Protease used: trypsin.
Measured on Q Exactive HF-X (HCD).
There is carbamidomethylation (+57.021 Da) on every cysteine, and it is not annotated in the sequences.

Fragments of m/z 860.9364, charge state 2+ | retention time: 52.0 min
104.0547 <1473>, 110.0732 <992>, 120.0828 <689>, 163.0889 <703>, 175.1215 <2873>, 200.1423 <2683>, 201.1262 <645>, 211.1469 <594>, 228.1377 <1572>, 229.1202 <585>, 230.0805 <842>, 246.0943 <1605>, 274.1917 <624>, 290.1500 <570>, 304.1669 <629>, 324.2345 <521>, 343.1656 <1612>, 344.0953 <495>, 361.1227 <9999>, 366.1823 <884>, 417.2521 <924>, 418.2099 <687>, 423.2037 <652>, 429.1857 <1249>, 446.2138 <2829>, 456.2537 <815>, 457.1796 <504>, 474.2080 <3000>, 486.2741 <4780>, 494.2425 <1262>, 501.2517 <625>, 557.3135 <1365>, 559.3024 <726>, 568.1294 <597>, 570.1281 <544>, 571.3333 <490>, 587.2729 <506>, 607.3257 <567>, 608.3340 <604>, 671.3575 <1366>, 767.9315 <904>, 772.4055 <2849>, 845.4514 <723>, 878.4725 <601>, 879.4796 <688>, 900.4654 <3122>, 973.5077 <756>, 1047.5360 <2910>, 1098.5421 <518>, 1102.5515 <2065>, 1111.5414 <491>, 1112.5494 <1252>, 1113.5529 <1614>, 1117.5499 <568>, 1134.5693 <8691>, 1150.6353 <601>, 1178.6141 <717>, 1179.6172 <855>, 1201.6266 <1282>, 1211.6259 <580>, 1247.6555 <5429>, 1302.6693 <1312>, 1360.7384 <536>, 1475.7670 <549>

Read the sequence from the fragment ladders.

The neutral mass of the precursor (m/z 860.9364, 2+) is 1719.858 Da.

We read the y series from the C-terminus, starting from water plus a proton (19.018):
y1 175.1215: +156.1037 = R
y2 290.1500: +115.0285 = D
y4 486.2741: +196.1241 = a gap, perhaps P + V
y5 557.3135: +71.0394 = A
y6 671.3575: +114.0440 = N
y7 772.4055: +101.0480 = T
y8 900.4654: +128.0599 = Q
y9 1047.5360: +147.0706 = F
y10 1134.5693: +87.0333 = S
y11 1247.6555: +113.0862 = L/I
y12 1360.7384: +113.0829 = L/I
y13 1475.7670: +115.0286 = D
Remaining mass between the last y ion and MH+: 245.10 = a gap, perhaps M + N

Reading the b ions from the N-terminus, with a proton (1.007) as the start:
b2 246.0943: +245.0870 = a gap, perhaps M + N
b3 361.1227: +115.0284 = D
b4 474.2080: +113.0853 = L/I

Partial sequence: [gap 245.0870]DLLSFQTNA[gap 196.1241]DR. Each L may be isoleucine.

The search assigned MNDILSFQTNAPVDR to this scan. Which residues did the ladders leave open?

Gap 245.0870 -> MN (245.083)
Gap 196.1241 -> PV (196.121)
Its calculated mass is 1719.825 Da, and the precursor gives 1719.858.

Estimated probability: 99%
Peak identities: 104.0547 -> immonium M | 120.0828 -> immonium F | 175.1215 -> y1 | 201.1262 -> internal LS | 229.1202 -> internal DI | 230.0805 -> internal ND | 246.0943 -> b2 | 290.1500 -> y2 | 343.1656 -> internal NDI | 344.0953 -> b3-NH3 | 361.1227 -> b3 | 446.2138 -> a4 | 456.2537 -> internal NDIL | 457.1796 -> b4-NH3 | 474.2080 -> b4 | 486.2741 -> y4 | 557.3135 -> y5 | 671.3575 -> y6 | 772.4055 -> y7 | 900.4654 -> y8 | 1047.5360 -> y9 | 1117.5499 -> y10-NH3 | 1134.5693 -> y10 | 1247.6555 -> y11 | 1360.7384 -> y12 | 1475.7670 -> y13